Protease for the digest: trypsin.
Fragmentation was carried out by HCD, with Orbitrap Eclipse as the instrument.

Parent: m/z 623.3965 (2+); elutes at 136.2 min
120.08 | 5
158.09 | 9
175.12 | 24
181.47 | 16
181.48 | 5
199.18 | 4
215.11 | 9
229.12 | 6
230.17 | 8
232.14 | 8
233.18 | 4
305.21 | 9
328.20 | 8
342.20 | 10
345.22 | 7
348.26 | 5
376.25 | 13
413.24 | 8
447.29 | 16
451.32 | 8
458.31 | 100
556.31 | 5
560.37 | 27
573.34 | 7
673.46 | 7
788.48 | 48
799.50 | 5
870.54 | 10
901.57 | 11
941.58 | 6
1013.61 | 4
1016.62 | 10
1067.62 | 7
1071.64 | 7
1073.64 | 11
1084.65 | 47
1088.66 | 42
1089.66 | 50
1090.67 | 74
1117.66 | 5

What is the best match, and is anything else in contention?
{"(tmtpro)-AALIDLLGR": "high, 99%"}

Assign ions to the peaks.
y1 at 175.12, y2 at 232.14, y3 at 345.22, y4 at 458.31, y5 at 573.34, y7 at 799.50, y8 at 870.54, b1 at 376.25, b2 at 447.29, b3 at 560.37, b4 at 673.46, b5 at 788.48, b6 at 901.57, y1-NH3 at 158.09, y2-NH3 at 215.11, y3-NH3 at 328.20, y5-NH3 at 556.31, a1 at 348.26, internal ID at 229.12, internal LID at 342.20, internal ALID at 413.24, intact tag at 305.21

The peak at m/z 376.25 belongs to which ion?
m/z 376.25 corresponds to b1, i.e. the first residue (A), charge 1+.

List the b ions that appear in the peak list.
b1, b2, b3, b4, b5 and b6.

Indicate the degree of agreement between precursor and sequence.
The expected m/z is 623.3961, making the error +0.6 ppm.